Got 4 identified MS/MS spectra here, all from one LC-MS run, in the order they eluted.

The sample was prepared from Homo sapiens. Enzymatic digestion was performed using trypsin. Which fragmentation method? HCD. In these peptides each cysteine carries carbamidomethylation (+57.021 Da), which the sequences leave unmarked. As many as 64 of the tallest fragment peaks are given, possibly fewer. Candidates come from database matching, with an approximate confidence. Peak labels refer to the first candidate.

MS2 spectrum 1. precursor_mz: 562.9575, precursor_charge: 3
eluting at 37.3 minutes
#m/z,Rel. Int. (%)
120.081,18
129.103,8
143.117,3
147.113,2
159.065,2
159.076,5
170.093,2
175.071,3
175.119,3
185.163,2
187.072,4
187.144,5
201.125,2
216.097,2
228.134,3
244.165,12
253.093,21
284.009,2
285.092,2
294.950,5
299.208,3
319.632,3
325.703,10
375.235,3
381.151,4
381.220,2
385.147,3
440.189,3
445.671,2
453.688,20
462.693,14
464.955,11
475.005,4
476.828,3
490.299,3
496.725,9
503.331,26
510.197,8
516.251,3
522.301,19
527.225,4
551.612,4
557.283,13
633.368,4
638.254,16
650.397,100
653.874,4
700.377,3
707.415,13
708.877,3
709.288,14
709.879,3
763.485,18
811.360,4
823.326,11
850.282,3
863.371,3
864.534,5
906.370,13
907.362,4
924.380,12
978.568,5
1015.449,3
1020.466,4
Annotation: y1 +K at 147.11 | y4 +SLR at 503.33 | y5 +F at 650.40 | y5²⁺ at 325.70 | y6 +I at 763.49 | y7 +T at 864.53 | y8 +N at 978.57 | b2 +DH at 253.09 | b3 +Q at 381.15 | b4 +E at 510.20 | b5 +Q at 638.25 | b5²⁺ at 319.63 | b6 +A at 709.29 | b7 +N at 823.33 | b8 +T at 924.38 | b8²⁺ at 462.69 | y1-H2O at 129.10 | y5-NH3 at 633.37 | y12-H2O²⁺ at 708.88 | b8-H2O at 906.37 | b8-NH3 at 907.36 | b8-H2O²⁺ at 453.69 | precursor-NH3³⁺ at 557.28 | int. SL at 201.13 | int. NT at 216.10 | immonium F at 120.08
Best candidate: DHQEQANTIFSLRK
Conf.: near certain, 99%
Chemical formula: C72H115N23O24; Precursor mass error: +1.3 ppm; Share of listed intensity explained: 68%; Taxon: Homo sapiens

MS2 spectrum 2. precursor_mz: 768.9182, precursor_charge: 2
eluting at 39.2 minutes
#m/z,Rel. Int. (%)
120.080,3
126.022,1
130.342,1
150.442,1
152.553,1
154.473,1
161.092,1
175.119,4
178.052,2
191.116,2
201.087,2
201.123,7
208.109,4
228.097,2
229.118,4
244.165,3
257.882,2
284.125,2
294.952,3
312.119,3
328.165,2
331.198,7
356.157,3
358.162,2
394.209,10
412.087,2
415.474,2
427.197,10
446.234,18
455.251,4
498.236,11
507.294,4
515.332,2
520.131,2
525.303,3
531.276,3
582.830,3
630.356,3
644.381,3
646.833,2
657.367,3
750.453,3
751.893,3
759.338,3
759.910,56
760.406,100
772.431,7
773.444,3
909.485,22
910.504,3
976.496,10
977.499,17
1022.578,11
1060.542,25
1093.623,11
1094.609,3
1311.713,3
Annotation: y1 +R at 175.12 | y4 +QVL at 515.33 | y5 +E at 644.38 | y6 +Q at 772.43 | y7 +H at 909.49 | y7²⁺ at 455.25 | y8 +L at 1022.58 | y9 +A at 1093.62 | y10²⁺ +A at 582.83 | y11 +F at 1311.71 | b2-H2O at 208.11 | b3-NH3 at 356.16 | b4-NH3 at 427.20 | b5-NH3 at 498.24 | precursor-H2O²⁺ at 759.91 | precursor-NH3²⁺ at 760.41 | immonium F at 120.08
Best candidate: QPFAALHQEQVLR
Conf.: near certain, 99%
Chemical formula: C69H109N21O19; Precursor mass error: +0.6 ppm; Share of listed intensity explained: 60%; Taxon: Homo sapiens

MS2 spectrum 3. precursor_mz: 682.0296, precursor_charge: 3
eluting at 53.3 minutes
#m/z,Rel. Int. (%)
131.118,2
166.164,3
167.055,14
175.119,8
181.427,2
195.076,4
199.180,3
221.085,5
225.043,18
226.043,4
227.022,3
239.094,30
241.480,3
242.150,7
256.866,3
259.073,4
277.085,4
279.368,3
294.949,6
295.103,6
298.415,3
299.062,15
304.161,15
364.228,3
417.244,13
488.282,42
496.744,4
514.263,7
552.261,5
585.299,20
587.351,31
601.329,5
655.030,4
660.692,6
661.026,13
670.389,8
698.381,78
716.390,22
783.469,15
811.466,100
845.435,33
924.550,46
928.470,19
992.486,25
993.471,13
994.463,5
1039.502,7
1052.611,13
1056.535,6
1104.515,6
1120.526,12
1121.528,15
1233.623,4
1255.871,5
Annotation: y1 +R at 175.12 | y2 +E at 304.16 | y3 +I at 417.24 | y4 +A at 488.28 | y5 +V at 587.35 | y6 +E at 716.39 | y7 +E at 845.44 | y8²⁺ +M(+15.99) at 496.74 | y9 +Q at 1120.53 | y10 +L at 1233.62 | b4 at 514.26 | b5 +A at 585.30 | b6 +I at 698.38 | b7 +L at 811.47 | b8 +L at 924.55 | b9 +Q at 1052.61 | y8-CH4SO at 928.47 | y9-CH4SO at 1056.54 | y9-NH3²⁺ at 552.26 | a6 at 670.39 | a7 at 783.47 | precursor-CH4SO³⁺ at 660.69 | int. LQ at 242.15 | int. M(+15.99)E-H2O at 259.07 | int. M(+15.99)E at 277.09 | precursor-CH4SO³⁺ M+1 at 661.03 | y9 M+1 at 1121.53
Best candidate: DRIEAILLQM(+15.99)EEVAIER
Conf.: near certain, 99%
Chemical formula: C87H150N24O30S; Precursor mass error: -0.0 ppm; Share of listed intensity explained: 73%; Taxon: Homo sapiens

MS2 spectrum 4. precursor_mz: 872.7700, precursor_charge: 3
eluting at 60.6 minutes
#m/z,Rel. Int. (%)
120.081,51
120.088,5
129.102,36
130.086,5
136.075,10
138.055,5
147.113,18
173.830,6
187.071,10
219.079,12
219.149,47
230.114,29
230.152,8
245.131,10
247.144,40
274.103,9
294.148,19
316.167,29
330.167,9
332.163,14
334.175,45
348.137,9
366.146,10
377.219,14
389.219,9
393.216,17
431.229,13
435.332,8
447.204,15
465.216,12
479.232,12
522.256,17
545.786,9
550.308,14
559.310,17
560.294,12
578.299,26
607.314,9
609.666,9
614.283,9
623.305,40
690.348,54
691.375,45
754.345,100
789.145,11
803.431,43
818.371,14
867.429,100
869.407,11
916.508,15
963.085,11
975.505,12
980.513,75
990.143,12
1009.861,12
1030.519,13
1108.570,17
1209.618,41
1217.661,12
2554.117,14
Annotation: y1 +K at 147.11 | y2 +M(+15.99) at 294.15 | y3 +V at 393.22 | y4 +E at 522.26 | y5 +T at 623.31 | y6 +M at 754.35 | y7 +L at 867.43 | y8 +L at 980.51 | y9 +Q at 1108.57 | y10 +T at 1209.62 | b2 +VF at 247.14 | b3 +S at 334.18 | b4 +M at 465.22 | b5 +I at 578.30 | y1-H2O at 129.10 | y1-NH3 at 130.09 | y5-CH4SO at 559.31 | y6-CH4SO at 690.35 | y7-CH4SO at 803.43 | y9-H2O²⁺ at 545.79 | b3-H2O at 316.17 | b4-H2O at 447.20 | b5-H2O at 560.29 | a2 at 219.15 | a5 at 550.31 | int. DA at 187.07 | int. SM at 219.08 | int. TQ at 230.11 | int. MI at 245.13 | int. DAS at 274.10 | int. TEV at 330.17 | int. SMI at 332.16 | int. FSM-H2O at 348.14 | int. FSM at 366.15 | int. FSMI at 479.23 | immonium F at 120.08
Best candidate: VFSMIIDASGESGLTQLLMTEVM(+15.99)K
Conf.: near certain, 99%
Chemical formula: C113H190N26O38S3; Precursor mass error: -0.6 ppm; Share of listed intensity explained: 78%; Taxon: Homo sapiens